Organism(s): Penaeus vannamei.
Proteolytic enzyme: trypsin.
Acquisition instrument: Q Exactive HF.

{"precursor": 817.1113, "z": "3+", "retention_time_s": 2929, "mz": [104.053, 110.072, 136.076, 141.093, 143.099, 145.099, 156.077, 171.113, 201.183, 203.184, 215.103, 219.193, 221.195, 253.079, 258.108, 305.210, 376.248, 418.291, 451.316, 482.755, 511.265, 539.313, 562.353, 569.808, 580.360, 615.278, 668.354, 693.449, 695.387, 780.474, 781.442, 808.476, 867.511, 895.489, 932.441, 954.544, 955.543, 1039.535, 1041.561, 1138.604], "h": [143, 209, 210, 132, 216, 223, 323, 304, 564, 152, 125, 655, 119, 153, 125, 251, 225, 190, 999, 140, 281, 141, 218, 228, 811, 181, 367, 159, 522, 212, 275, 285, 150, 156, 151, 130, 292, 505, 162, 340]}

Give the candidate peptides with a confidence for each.
[+304.2054]-AYEINSGVVDAAFIDEK[+304.2054]
How sure: 99%

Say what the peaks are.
[(136.076, "immonium Y"), (215.103, "internal VD"), (258.108, "internal DAA"), (305.210, "whole tag"), (376.248, "b1"), (451.316, "y1"), (539.313, "b2"), (562.353, "y2-H2O"), (580.360, "y2"), (668.354, "b3"), (695.387, "y3"), (781.442, "b4"), (808.476, "y4"), (895.489, "b5"), (955.543, "y5"), (1039.535, "b7"), (1138.604, "b8")]

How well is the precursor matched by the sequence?
The theoretical value, m/z 817.1072, yields a relative error of +5.0 ppm.

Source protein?
Myosin heavy chain type 1 (C7M84_008946, A0A423T857), residues 77 to 93.